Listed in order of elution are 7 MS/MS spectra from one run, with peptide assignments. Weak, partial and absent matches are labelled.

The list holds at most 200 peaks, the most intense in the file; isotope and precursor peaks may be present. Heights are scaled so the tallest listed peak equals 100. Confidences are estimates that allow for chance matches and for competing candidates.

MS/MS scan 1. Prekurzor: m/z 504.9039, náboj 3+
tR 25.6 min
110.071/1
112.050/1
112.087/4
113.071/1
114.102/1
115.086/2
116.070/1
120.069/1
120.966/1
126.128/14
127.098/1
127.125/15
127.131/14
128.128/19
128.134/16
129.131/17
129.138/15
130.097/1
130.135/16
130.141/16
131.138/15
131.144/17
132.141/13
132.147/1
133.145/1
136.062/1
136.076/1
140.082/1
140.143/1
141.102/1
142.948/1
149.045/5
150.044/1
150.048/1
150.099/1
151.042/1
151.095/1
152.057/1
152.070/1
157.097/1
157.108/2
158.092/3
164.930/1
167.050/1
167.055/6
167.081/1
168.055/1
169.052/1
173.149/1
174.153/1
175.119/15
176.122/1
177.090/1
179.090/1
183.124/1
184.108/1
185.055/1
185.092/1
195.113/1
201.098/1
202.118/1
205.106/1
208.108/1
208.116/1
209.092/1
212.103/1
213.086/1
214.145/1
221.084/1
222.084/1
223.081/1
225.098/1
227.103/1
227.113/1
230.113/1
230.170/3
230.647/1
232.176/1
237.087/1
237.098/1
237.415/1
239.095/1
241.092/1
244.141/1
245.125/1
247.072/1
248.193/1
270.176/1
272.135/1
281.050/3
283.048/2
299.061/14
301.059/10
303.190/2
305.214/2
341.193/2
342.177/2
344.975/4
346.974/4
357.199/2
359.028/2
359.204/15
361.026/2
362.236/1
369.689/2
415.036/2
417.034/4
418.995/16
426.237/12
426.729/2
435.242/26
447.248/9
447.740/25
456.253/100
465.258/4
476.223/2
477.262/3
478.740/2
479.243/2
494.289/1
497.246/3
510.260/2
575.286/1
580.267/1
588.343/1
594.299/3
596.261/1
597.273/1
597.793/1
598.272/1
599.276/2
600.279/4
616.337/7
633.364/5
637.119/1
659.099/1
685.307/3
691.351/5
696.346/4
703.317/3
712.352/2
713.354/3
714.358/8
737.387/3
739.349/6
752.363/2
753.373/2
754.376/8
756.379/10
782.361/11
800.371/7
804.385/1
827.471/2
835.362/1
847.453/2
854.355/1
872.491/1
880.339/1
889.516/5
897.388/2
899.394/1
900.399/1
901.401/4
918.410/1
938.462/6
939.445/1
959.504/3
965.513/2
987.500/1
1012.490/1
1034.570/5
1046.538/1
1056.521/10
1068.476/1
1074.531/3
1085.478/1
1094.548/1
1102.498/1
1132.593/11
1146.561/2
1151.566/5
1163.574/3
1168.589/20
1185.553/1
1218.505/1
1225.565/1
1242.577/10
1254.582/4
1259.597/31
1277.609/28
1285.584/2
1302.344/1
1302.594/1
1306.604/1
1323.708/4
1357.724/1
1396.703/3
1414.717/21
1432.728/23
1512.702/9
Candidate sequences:
1. [+304.2071]-GDRPPC[+57.0215]S[+79.9663]PSR [strong]
From protein: Polypyrimidine tract-binding protein 3 (Ptbp3, Q8BHD7)
Location: 21-30
Explained peaks: 112.087 [Imm-R-NH3], 126.128 [tag reporter], 127.125 [tag reporter], 127.131 [tag reporter], 128.128 [tag reporter], 128.134 [tag reporter], 129.131 [tag reporter], 129.138 [tag reporter], 130.135 [tag reporter], 130.141 [tag reporter], 131.138 [tag reporter], 131.144 [tag reporter], 132.141 [tag reporter], 132.147 [tag reporter], 133.145 [tag reporter], 157.108 [y1-H2O], 158.092 [y1-NH3], 175.119 [y1], 176.122 [y1 iso1], 244.141 [y2-H2O], 245.125 [y2-NH3], 305.214 [cleaved tag], 341.193 [y3-H2O], 342.177 [y3-NH3], 357.199 [b4-NH3^2], 359.204 [y3], 362.236 [b1], 477.262 [b2], 616.337 [b3-NH3], 633.364 [b3], 685.307 [y6-H3PO4], 782.361 [y7-H3PO4], 827.471 [b5], 880.339 [y7], 938.462 [y8-H3PO4], 959.504 [a6], 987.500 [b6], 1056.521 [b7-H3PO4], 1512.702 [precursor]

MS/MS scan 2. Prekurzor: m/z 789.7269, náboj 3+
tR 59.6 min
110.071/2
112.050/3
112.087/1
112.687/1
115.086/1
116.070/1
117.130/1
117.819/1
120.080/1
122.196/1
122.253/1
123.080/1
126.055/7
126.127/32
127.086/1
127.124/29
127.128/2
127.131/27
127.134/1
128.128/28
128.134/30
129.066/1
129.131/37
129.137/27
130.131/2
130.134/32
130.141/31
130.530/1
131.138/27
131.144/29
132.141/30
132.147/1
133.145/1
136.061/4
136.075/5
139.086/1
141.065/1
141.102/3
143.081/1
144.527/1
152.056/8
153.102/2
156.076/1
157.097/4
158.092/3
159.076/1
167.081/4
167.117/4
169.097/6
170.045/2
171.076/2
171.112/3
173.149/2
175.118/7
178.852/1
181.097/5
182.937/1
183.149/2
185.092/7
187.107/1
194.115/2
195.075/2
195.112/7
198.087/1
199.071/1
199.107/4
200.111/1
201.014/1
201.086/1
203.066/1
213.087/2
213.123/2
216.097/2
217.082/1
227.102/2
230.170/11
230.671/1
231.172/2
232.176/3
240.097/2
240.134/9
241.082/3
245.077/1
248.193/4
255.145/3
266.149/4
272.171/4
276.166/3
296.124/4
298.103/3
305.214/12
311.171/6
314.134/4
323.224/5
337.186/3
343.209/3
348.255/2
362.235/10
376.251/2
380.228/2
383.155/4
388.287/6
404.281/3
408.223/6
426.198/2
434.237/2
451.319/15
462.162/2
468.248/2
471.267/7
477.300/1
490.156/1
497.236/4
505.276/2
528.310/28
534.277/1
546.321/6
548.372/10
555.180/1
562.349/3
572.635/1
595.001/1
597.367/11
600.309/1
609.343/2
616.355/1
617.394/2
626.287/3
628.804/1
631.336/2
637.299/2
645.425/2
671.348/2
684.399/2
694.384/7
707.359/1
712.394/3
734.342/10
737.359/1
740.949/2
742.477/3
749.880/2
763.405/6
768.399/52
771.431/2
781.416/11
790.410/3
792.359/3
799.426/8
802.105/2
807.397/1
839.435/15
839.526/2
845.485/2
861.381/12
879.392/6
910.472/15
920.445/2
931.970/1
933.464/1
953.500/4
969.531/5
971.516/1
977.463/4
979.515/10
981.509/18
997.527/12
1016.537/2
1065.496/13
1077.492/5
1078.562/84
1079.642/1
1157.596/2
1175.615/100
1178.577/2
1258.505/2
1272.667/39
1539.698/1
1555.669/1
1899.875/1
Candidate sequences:
1. [+304.2071]-GPS[+79.9663]PSSPTPPPAAAPAEQAPR [moderate]
2. [+304.2071]-GPSPSS[+79.9663]PTPPPAAAPAEQAPR [very weak]
3. [+304.2071]-GPSPS[+79.9663]SPTPPPAAAPAEQAPR [very weak]
From protein: Glucocorticoid-induced transcript 1 protein (Glcci1, Q8K3I9)
Location: 94-114
Explained peaks (top candidate): 112.087 [Imm-R-NH3], 115.086 [internal AA-CO], 126.127 [tag reporter], 127.124 [tag reporter], 127.128 [tag reporter], 127.131 [tag reporter], 127.134 [tag reporter], 128.128 [tag reporter], 128.134 [tag reporter], 129.131 [tag reporter], 129.137 [tag reporter], 130.131 [tag reporter], 130.134 [tag reporter], 130.141 [tag reporter], 131.138 [tag reporter], 131.144 [tag reporter], 132.141 [tag reporter], 132.147 [tag reporter], 133.145 [tag reporter], 141.102 [internal PA-CO], 143.081 [internal AA], 157.097 [internal PS-CO], 158.092 [y1-NH3], 167.081 [internal PS-H2O], 167.117 [internal PP-CO], 169.097 [internal PA], 171.112 [internal PT-CO], 175.118 [y1], 181.097 [internal PT-H2O], 185.092 [internal PS], 195.112 [internal PP], 199.107 [internal PT], 200.111 [internal PT iso1], 201.086 [internal AE], 240.134 [internal PAA], 255.145 [y2-NH3], 266.149 [internal PPA], 272.171 [y2], 305.214 [cleaved tag], 311.171 [internal PAAA], 337.186 [internal PPAA], 343.209 [y3], 362.235 [b1], 408.223 [internal PPAAA], 426.198 [internal PAEQ], 434.237 [internal PPPAA], 471.267 [y4], 497.236 [internal PAEQA], 505.276 [internal PPPAAA], 528.310 [b3-H3PO4], 600.309 [y5], 626.287 [b3], 671.348 [y6], 712.394 [b5-H3PO4], 768.399 [y7], 792.359 [b5-H2O], 799.426 [b6-H3PO4], 839.435 [y8], 879.392 [b6-H2O], 910.472 [y9], 981.509 [y10], 997.527 [b8-H3PO4], 1077.492 [b8-H2O], 1078.562 [y11], 1157.596 [y12-H2O], 1175.615 [y12], 1272.667 [y13]

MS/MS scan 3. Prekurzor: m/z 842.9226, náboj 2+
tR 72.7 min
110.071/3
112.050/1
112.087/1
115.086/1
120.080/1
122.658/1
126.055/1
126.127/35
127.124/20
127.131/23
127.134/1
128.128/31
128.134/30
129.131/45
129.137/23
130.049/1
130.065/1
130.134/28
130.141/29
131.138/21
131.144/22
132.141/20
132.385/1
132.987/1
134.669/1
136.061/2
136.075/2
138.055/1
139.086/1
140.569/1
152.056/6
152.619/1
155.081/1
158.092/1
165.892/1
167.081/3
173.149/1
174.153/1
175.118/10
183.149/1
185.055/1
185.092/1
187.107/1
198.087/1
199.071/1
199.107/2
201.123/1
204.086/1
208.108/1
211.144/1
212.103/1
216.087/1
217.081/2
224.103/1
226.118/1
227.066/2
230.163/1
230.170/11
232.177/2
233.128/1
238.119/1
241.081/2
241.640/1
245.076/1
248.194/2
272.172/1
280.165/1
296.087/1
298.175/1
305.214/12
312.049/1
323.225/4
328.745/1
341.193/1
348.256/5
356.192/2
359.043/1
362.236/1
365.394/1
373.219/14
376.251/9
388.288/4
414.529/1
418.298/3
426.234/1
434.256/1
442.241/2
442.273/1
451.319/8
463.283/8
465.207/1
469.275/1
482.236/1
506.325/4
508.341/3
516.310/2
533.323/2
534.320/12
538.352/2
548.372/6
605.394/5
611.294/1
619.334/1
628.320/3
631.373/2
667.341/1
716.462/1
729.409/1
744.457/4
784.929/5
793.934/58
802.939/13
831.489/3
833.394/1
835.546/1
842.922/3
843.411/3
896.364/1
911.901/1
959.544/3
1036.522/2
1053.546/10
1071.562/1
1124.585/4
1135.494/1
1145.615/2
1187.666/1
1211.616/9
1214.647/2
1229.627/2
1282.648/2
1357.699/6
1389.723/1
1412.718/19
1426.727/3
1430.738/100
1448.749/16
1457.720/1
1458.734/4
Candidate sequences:
1. [+304.2071]-ASAPISQWS[+79.9663]PTR [very strong]
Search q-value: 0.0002
From protein: Myc target protein 1 (Myct1, Q8R411)
Location: 51-62
Explained peaks: 112.087 [Imm-R-NH3], 126.127 [tag reporter], 127.124 [tag reporter], 127.131 [tag reporter], 127.134 [tag reporter], 128.128 [tag reporter], 128.134 [tag reporter], 129.131 [tag reporter], 129.137 [tag reporter], 130.134 [tag reporter], 130.141 [tag reporter], 131.138 [tag reporter], 131.144 [tag reporter], 132.141 [tag reporter], 158.092 [y1-NH3], 175.118 [y1], 280.165 [internal PIS-H2O], 298.175 [internal PIS], 305.214 [cleaved tag], 348.256 [a1], 356.192 [y3-NH3], 373.219 [y3], 376.251 [b1], 426.234 [internal PISQ], 442.241 [y4-H3PO4], 463.283 [b2], 506.325 [a3], 516.310 [b3-H2O], 534.320 [b3], 628.320 [y5-H3PO4], 631.373 [b4], 716.462 [a5], 744.457 [b5], 793.934 [precursor-H3PO4^2], 831.489 [b6], 842.922 [precursor^2], 959.544 [b7], 1053.546 [y9-H3PO4], 1124.585 [y10-H3PO4], 1211.616 [y11-H3PO4], 1214.647 [b9-H3PO4]

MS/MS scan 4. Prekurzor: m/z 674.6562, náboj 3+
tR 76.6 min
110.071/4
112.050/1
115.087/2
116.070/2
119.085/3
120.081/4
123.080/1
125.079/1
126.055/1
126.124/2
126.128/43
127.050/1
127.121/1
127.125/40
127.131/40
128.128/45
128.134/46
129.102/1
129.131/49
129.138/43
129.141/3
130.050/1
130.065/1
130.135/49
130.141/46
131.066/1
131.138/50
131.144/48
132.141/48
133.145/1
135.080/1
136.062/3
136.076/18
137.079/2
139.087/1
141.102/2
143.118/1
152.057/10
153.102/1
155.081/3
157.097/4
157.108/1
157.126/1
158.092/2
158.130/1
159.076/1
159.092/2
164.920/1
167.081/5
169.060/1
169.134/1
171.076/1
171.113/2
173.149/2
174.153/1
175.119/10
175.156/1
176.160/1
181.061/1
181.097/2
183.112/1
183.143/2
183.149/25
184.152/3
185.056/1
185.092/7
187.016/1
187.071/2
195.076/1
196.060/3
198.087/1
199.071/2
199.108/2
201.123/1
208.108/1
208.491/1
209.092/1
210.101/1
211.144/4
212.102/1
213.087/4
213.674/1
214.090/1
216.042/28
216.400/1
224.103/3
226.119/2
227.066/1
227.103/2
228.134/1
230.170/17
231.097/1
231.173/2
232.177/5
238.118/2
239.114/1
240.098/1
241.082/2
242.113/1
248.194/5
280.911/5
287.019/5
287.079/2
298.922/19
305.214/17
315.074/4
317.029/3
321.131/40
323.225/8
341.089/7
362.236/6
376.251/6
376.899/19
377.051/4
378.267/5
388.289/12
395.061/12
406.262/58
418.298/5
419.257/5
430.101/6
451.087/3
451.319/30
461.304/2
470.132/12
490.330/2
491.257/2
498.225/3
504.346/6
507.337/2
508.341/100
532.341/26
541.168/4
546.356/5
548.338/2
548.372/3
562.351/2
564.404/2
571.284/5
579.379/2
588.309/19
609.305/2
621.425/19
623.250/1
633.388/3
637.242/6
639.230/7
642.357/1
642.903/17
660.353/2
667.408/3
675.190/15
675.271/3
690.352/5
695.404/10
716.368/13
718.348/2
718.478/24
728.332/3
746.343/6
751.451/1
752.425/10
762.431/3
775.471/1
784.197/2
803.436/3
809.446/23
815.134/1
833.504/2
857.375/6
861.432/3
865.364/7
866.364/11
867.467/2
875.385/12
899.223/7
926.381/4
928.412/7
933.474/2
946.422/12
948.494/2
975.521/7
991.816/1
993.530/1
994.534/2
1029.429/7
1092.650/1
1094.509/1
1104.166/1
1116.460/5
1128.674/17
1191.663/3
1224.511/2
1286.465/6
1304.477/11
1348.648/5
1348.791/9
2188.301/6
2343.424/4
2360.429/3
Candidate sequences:
1. [+304.2071]-TPY[+79.9663]EAY[+79.9663]DPIGK[+304.2071] [very strong]
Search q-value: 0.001
From protein: Kin of IRRE-like protein 1 (Kirrel1, Q80W68)
Location: 751-761
Explained peaks: 126.124 [tag reporter], 126.128 [tag reporter], 127.121 [tag reporter], 127.125 [tag reporter], 127.131 [tag reporter], 128.128 [tag reporter], 128.134 [tag reporter], 129.131 [tag reporter], 129.138 [tag reporter], 129.141 [tag reporter], 130.135 [tag reporter], 130.141 [tag reporter], 131.138 [tag reporter], 131.144 [tag reporter], 132.141 [tag reporter], 133.145 [tag reporter], 136.076 [Imm-Y], 137.079 [Imm-Y iso1], 216.042 [Imm-Y(ph)], 305.214 [cleaved tag], 378.267 [a1], 406.262 [b1], 430.101 [internal AY[+79.9663]D], 451.319 [y1], 470.132 [internal PY[+79.9663]E], 490.330 [y2-H2O], 508.341 [y2], 541.168 [internal PY[+79.9663]EA], 621.425 [y3], 718.348 [a3], 718.478 [y4], 728.332 [b3-H2O], 746.343 [b3], 784.197 [internal PY[+79.9663]EAY[+79.9663]], 833.504 [y5], 857.375 [b4-H2O], 875.385 [b4], 899.223 [internal PY[+79.9663]EAY[+79.9663]D], 928.412 [b5-H2O], 946.422 [b5], 1286.465 [b7-H2O], 1304.477 [b7]

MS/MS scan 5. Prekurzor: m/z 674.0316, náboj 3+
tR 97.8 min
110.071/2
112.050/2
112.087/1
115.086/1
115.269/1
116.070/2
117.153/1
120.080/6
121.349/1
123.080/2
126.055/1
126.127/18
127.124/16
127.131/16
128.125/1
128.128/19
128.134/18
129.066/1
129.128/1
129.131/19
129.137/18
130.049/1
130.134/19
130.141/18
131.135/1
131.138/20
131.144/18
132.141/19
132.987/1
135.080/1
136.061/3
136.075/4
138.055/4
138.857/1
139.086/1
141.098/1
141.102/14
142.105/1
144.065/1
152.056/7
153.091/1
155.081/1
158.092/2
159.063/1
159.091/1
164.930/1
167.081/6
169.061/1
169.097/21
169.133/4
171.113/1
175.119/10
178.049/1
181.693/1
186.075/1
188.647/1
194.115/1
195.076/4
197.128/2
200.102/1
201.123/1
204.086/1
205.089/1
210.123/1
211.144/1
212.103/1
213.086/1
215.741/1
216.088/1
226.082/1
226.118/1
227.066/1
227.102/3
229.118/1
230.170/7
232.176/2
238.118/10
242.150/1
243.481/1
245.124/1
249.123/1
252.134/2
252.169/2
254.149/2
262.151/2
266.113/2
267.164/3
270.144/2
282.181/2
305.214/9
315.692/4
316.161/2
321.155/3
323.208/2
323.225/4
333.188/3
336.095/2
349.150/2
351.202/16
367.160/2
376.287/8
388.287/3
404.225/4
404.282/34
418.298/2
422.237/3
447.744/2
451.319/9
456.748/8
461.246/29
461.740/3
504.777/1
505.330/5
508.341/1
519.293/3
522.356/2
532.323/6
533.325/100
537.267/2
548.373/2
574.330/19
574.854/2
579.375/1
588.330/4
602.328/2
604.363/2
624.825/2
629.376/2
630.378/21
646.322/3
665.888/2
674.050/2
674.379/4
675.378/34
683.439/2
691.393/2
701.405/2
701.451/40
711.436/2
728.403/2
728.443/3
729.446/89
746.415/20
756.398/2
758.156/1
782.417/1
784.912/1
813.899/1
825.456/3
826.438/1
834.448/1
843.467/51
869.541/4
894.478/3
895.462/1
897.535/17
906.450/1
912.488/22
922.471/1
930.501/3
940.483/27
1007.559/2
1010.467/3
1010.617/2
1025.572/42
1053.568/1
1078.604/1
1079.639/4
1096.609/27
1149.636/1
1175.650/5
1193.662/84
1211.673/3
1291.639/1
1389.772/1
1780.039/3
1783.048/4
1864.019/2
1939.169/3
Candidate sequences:
1. [+304.2071]-VEPVPAIS[+79.9663]PATLGAASR [very strong]
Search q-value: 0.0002
From protein: Forkhead box protein K2 (Foxk2, Q3UCQ1)
Location: 519-535
Explained peaks: 112.087 [Imm-R-NH3], 126.127 [tag reporter], 127.124 [tag reporter], 127.131 [tag reporter], 128.125 [tag reporter], 128.128 [tag reporter], 128.134 [tag reporter], 129.066 [internal GA], 129.128 [tag reporter], 129.131 [tag reporter], 129.137 [tag reporter], 130.134 [tag reporter], 130.141 [tag reporter], 131.135 [tag reporter], 131.138 [tag reporter], 131.144 [tag reporter], 132.141 [tag reporter], 141.102 [internal PA-CO], 142.105 [internal PA-CO iso1], 158.092 [y1-NH3], 169.097 [internal PA], 169.133 [internal PV-CO], 171.113 [internal LG], 175.119 [y1], 197.128 [internal PV], 200.102 [internal GAA], 227.102 [internal EP], 242.150 [internal LGA], 245.124 [y2-NH3], 252.134 [internal PAT-H2O], 262.151 [y2], 270.144 [internal PAT], 282.181 [internal PAI], 305.214 [cleaved tag], 316.161 [y3-NH3], 333.188 [y3], 336.095 [internal S[+79.9663]PA], 376.287 [a1], 404.225 [y4], 404.282 [b1], 422.237 [y9^2], 456.748 [y10-H3PO4^2], 461.246 [y5], 505.330 [a2], 533.325 [b2], 574.330 [y6], 630.378 [b3], 646.322 [y13^2], 701.451 [a4], 711.436 [b4-H2O], 728.403 [y8-H2O], 729.446 [b4], 746.415 [y8], 825.456 [y9-H2O], 826.438 [y9-NH3], 843.467 [y9], 869.541 [a6], 897.535 [b6], 912.488 [y10-H3PO4], 1010.467 [y10], 1010.617 [b7], 1025.572 [y11-H3PO4], 1079.639 [b8-H3PO4], 1096.609 [y12-H3PO4], 1193.662 [y13-H3PO4], 1291.639 [y13], 1389.772 [y15-H3PO4]

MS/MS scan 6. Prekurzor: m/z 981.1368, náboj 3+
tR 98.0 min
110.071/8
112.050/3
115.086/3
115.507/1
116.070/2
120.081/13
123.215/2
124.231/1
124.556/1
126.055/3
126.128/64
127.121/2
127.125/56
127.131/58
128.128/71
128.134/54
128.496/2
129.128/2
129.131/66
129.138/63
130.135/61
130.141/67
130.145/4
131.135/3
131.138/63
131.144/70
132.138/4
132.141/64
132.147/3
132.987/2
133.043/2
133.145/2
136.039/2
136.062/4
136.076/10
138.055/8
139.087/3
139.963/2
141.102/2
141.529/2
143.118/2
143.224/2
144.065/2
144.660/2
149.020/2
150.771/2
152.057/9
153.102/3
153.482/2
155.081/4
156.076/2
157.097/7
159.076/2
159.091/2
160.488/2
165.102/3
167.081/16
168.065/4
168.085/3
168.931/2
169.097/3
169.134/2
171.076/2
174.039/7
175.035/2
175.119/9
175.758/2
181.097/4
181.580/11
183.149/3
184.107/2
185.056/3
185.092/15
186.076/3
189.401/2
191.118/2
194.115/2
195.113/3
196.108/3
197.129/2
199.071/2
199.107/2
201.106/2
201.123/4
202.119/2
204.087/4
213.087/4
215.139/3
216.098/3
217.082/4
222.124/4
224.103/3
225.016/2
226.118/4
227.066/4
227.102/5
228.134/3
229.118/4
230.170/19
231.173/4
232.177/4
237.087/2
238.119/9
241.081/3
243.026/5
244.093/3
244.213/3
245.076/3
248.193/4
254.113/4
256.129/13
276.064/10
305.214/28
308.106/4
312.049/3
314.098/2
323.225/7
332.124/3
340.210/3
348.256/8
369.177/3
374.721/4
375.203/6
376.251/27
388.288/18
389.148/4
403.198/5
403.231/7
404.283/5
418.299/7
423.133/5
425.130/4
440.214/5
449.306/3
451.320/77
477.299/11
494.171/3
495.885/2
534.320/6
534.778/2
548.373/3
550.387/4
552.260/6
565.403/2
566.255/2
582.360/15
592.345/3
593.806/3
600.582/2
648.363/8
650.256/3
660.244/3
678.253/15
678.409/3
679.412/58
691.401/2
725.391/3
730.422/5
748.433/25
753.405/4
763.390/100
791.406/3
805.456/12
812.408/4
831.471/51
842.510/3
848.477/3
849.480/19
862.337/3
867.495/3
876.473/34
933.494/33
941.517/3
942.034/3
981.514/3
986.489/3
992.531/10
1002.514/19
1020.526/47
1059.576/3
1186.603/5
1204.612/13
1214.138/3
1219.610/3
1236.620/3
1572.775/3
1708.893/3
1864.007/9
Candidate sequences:
1. [+304.2071]-ATGNDIGSPSPSAFC[+57.0215]DLTS[+79.9663]PMK[+304.2071] [very strong]
From protein: Ubiquitin carboxyl-terminal hydrolase 36 (Usp36, B1AQJ2)
Location: 698-719
Explained peaks: 120.081 [Imm-F], 126.128 [tag reporter], 127.121 [tag reporter], 127.125 [tag reporter], 127.131 [tag reporter], 128.128 [tag reporter], 128.134 [tag reporter], 129.128 [tag reporter], 129.131 [tag reporter], 129.138 [tag reporter], 130.135 [tag reporter], 130.141 [tag reporter], 130.145 [tag reporter], 131.135 [tag reporter], 131.138 [tag reporter], 131.144 [tag reporter], 132.138 [tag reporter], 132.141 [tag reporter], 132.147 [tag reporter], 133.043 [Imm-C(cam)], 133.145 [tag reporter], 157.097 [internal SP-CO], 159.076 [internal TG], 167.081 [internal SP-H2O], 168.085 [internal SP-H2O iso1], 185.092 [internal SP], 197.129 [internal LT-H2O], 201.123 [internal DI-CO], 215.139 [internal LT], 229.118 [internal DI], 238.119 [internal PSA-H2O], 256.129 [internal PSA], 276.064 [internal C[+57.0215]D], 305.214 [cleaved tag], 308.106 [internal FC[+57.0215]], 340.210 [y3^2], 348.256 [a1], 369.177 [internal SPSP], 374.721 [y4-H3PO4^2], 376.251 [b1], 389.148 [internal C[+57.0215]DL], 403.198 [internal PSAF], 423.133 [internal FC[+57.0215]D], 440.214 [internal PSPSA], 449.306 [a2], 451.320 [y1], 477.299 [b2], 494.171 [internal AFC[+57.0215]D], 534.320 [b3], 582.360 [y2], 648.363 [b4], 678.253 [internal PSAFC[+57.0215]D], 679.412 [y3], 748.433 [y4-H3PO4], 763.390 [b5], 848.477 [a6], 849.480 [y5-H3PO4], 876.473 [b6], 933.494 [b7], 992.531 [a8], 1002.514 [b8-H2O], 1020.526 [b8], 1186.603 [b10-H2O], 1204.612 [b10]

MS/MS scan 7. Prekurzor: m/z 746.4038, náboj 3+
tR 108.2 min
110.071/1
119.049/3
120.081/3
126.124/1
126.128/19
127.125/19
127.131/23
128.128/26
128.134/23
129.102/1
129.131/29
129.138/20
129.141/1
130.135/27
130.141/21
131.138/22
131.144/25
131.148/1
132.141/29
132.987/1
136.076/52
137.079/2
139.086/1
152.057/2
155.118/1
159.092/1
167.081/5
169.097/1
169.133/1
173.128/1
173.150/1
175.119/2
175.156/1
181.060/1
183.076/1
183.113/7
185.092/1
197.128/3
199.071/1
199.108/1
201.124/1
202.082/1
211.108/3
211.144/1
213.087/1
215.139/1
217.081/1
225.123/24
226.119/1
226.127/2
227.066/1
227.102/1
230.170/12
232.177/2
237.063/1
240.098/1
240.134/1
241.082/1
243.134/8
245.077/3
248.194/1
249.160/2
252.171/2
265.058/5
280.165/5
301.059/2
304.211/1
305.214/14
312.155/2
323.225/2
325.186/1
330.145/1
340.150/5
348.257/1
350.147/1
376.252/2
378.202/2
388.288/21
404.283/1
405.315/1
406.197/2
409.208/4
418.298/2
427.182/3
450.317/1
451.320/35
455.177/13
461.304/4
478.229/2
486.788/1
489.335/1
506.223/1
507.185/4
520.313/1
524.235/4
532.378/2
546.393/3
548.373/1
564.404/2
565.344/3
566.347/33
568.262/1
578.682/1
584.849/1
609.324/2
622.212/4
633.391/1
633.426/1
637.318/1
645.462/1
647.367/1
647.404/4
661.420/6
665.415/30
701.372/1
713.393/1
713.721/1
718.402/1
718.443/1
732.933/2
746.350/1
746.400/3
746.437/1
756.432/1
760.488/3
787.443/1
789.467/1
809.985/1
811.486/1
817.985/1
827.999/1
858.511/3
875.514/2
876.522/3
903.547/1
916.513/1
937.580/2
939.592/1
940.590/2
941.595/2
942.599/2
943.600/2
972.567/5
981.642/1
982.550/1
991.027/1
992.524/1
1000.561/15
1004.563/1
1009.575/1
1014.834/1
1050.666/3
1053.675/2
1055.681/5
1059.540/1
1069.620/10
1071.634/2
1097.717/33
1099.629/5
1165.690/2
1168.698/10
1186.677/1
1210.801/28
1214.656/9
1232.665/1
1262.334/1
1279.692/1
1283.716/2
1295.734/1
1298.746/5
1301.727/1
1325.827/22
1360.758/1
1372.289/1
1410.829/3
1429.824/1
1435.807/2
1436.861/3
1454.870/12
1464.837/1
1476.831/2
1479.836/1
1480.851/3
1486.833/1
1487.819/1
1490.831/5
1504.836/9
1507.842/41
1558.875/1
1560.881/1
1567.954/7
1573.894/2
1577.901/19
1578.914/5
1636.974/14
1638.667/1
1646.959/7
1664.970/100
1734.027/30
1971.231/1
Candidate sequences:
1. [+42.0106]-SLYPS[+79.9663]LEDLK[+304.2071]VDK[+304.2071] [moderate]
2. [+42.0106]-SLY[+79.9663]PSLEDLK[+304.2071]VDK[+304.2071] [very weak]
From protein: Syntenin-1 (Sdcbp, O08992)
Location: 2-14
Explained peaks (top candidate): 126.124 [tag reporter], 126.128 [tag reporter], 127.125 [tag reporter], 127.131 [tag reporter], 128.128 [tag reporter], 128.134 [tag reporter], 129.131 [tag reporter], 129.138 [tag reporter], 129.141 [tag reporter], 130.135 [tag reporter], 130.141 [tag reporter], 131.138 [tag reporter], 131.144 [tag reporter], 131.148 [tag reporter], 132.141 [tag reporter], 136.076 [Imm-Y], 137.079 [Imm-Y iso1], 215.139 [a2], 217.081 [internal ED-CO], 225.123 [b2-H2O], 226.127 [b2-H2O iso1], 227.066 [internal ED-H2O], 237.063 [internal PS[+79.9663]-CO], 243.134 [b2], 245.077 [internal ED], 265.058 [internal PS[+79.9663]], 305.214 [cleaved tag], 378.202 [a3], 406.197 [b3], 451.320 [y1], 507.185 [internal PS[+79.9663]LE], 532.378 [internal K[+304.2071]V], 546.393 [internal LK[+304.2071]], 566.347 [y2], 622.212 [internal PS[+79.9663]LED], 645.462 [internal LK[+304.2071]V], 647.404 [y3-H2O], 661.420 [internal DLK[+304.2071]], 665.415 [y3], 746.400 [precursor^3], 760.488 [internal DLK[+304.2071]V], 787.443 [b11-H3PO4^2], 916.513 [y10^2], 1097.717 [y4], 1210.801 [y5], 1325.827 [y6], 1436.861 [y7-H2O], 1454.870 [y7], 1567.954 [y8], 1636.974 [y9-H3PO4], 1734.027 [y10-H3PO4]

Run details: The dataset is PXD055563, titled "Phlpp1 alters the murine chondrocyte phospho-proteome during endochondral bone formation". Species: Mus musculus. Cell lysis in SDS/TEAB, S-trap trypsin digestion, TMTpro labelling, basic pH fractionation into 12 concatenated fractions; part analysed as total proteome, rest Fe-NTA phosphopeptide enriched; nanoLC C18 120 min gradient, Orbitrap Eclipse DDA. Conditions of this sample: material: chondrocytes; extract: phosphopeptide enriched (Fe-NTA); fraction: 09. The peptides result from digestion with trypsin.